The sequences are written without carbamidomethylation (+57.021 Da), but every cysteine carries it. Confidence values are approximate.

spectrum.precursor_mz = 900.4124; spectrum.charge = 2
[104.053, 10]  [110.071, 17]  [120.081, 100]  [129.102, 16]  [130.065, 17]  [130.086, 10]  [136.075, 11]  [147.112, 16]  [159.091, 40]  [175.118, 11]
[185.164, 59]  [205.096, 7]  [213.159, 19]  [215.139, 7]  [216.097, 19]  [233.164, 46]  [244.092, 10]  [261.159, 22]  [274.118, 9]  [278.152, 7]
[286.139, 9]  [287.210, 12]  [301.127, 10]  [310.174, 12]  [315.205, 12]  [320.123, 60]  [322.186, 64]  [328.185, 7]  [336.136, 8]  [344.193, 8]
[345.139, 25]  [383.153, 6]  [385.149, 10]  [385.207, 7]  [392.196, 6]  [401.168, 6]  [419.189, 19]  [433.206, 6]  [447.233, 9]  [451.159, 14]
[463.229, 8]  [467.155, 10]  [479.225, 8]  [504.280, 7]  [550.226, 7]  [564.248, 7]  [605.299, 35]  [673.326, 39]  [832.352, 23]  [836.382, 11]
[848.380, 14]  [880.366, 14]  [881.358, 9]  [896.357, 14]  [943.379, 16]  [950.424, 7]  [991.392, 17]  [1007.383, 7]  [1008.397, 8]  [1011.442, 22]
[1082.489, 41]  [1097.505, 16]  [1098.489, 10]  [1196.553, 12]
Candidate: VIDGFM(+15.99)IQGGGMDANMK
Est. probability: 80%
Alternatives: VIDGFMIQGGGM(+15.99)DANMK 15%
The fragments leave the site open.
Observed mass: 1798.810 Da
Fragment ions (top candidate): 120.081 immonium F, 320.123 int DGF, 185.164 a2, 213.159 b2, 991.392 y10-NH3, 147.112 y1, 129.102 y1-H2O, 880.366 y9, 310.174 b3-H2O, 130.086 y1-NH3, 104.053 immonium M, 467.155 int DGFM(+15.99), 286.139 int IDG, 463.229 y4, 278.152 y2, 328.185 b3, 385.207 b4, 433.206 int IDGF, 392.196 y3

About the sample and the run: Enzyme: trypsin. Analysis was carried out on Q Exactive. Peaks come from MaxQuant's processed lists, in which most multiply charged fragments are given as 1+.